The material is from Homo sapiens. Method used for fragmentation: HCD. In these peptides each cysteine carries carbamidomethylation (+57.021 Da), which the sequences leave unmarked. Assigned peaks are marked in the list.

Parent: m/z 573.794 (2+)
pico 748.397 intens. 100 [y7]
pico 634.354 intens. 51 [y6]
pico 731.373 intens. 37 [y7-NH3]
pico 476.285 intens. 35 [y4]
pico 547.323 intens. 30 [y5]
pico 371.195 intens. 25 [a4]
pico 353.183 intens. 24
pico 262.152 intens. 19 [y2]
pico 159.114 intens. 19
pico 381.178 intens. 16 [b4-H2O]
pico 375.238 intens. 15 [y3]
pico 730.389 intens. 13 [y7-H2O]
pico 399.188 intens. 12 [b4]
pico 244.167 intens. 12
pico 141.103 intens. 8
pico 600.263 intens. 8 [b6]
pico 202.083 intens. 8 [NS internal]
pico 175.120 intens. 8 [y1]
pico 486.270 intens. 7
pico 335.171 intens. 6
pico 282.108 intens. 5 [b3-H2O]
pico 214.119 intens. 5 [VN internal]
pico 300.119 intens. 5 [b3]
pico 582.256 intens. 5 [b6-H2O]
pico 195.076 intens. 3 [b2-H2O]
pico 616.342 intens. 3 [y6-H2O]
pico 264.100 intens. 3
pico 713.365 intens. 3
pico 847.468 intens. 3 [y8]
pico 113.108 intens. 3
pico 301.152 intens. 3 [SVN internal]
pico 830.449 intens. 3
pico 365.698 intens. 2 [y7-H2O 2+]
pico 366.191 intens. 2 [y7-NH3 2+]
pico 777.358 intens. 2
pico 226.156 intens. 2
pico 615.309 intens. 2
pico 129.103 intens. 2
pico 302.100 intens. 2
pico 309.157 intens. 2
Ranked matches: {"(-17.03)-QTSVNSATLSR": 0.99}
Elemental formula: C46H79N15O19; Calculated monoisotopic mass: 1145.5677 Da; Share of listed intensity explained: 80%; Bond coverage: 8 of 10; From protein: Prickle-like protein 4 (PRICKLE4, Q2TBC4); Organism: Homo sapiens